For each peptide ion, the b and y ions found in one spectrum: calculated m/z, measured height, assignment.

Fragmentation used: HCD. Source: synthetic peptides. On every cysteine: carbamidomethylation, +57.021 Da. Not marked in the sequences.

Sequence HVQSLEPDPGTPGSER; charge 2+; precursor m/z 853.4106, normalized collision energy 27
237.135 378 b2
365.193 81 b3
452.225 54 b4
545.268 135 y5
565.309 108 b5
694.352 432 b6
800.390 999 y8
906.432 432 b8
1012.469 432 y10
1141.512 135 y11
1161.553 54 b11
1254.596 54 y12
1341.628 108 y13
1469.687 270 y14

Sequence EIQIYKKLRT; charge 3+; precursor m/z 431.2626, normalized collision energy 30
120.066 67 y1
243.134 67 b2
259.176 44 y4²⁺
276.167 111 y2
323.224 333 y5²⁺
389.251 377 y3
404.756 999 y6²⁺
461.298 977 y7²⁺
525.327 777 y8²⁺
581.869 111 y9²⁺
586.861 44 b9²⁺
645.441 355 y5
808.504 355 y6
921.588 22 y7

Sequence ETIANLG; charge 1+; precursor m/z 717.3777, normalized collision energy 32
189.123 460 y2
231.098 899 b2
303.166 200 y3
344.182 999 b3
415.219 360 b4
529.262 500 b5
642.346 500 b6

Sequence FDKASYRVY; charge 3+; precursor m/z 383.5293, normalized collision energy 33
182.081 350 y1
434.719 80 b7²⁺
437.251 160 y3
443.743 70 y7²⁺
501.256 60 y8²⁺
600.314 200 y4
687.346 599 y5
758.383 999 y6